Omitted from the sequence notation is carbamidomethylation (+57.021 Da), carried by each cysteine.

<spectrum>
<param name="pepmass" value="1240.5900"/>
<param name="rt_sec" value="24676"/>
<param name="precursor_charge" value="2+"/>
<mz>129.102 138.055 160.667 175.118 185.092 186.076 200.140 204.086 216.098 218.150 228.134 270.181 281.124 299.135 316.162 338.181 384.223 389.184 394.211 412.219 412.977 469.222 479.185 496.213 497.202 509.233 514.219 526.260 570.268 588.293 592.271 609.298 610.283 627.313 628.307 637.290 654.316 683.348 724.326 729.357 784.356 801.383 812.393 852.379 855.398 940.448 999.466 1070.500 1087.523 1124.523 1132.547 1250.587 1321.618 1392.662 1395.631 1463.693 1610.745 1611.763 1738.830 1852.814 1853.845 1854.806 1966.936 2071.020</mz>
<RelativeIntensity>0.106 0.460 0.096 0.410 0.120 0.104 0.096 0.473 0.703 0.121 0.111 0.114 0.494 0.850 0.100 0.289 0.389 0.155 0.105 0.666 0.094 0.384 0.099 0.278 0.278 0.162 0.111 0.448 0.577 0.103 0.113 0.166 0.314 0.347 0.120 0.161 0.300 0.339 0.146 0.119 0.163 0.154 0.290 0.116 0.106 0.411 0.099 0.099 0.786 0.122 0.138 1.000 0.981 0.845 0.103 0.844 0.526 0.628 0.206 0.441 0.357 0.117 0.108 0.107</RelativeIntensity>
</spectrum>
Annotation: 175.118 (y1 +R) | 338.181 (y2 +Y) | 469.222 (y3 +M) | 570.268 (y4 +T) | 683.348 (y5 +L) | 812.393 (y6 +E) | 940.448 (y7 +Q) | 1250.587 (y9 +YF) | 1321.618 (y10 +A) | 1463.693 (y12 +AA) | 1610.745 (y13 +F) | 1738.830 (y14 +Q) | 1132.547 (y19^2+) | 216.098 (b2 +TN) | 514.219 (b5 +PSN) | 627.313 (b6 +I) | 1087.523 (b10) | 1392.662 (b13 +AAY) | 496.213 (b5-H2O) | 497.202 (b5-NH3) | 609.298 (b6-H2O) | 610.283 (b6-NH3) | 724.326 (b7-NH3) | 852.379 (b8-NH3) | 999.466 (b9-NH3) | 1070.500 (b10-NH3) | 185.092 (internal PS) | 200.140 (internal NI-CO) | 228.134 (internal NI) | 281.124 (internal NPS-H2O) | 299.135 (internal NPS) | 412.219 (internal PSNI) | 526.260 (internal PSNIN) | 654.316 (internal PSNINQ)
What it could be:
1) TNPSNINQFAAAYFQELTMYR isolated at M+1, 85%
2) something unlisted, 15%
Modified residues: none | Molecular formula: C111H163N29O34S | Theoretical neutral mass: 2478.1638 Da | Bonds covered: 17 of 20 | Source protein: Calcium-binding tyrosine phosphorylation-regulated protein (CABYR, O75952) | Location: 28-48 | Protein's organism: Homo sapiens | Observed mass: 2479.165 Da (M+1 peak) | Order not fixed by the main ion series: T1-N2, P3-N5

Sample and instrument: Sampled organism(s): Homo sapiens. Sample details: material: ejaculated spermatozoa. The protein sample was treated with trypsin for digestion. Fragmentation = HCD.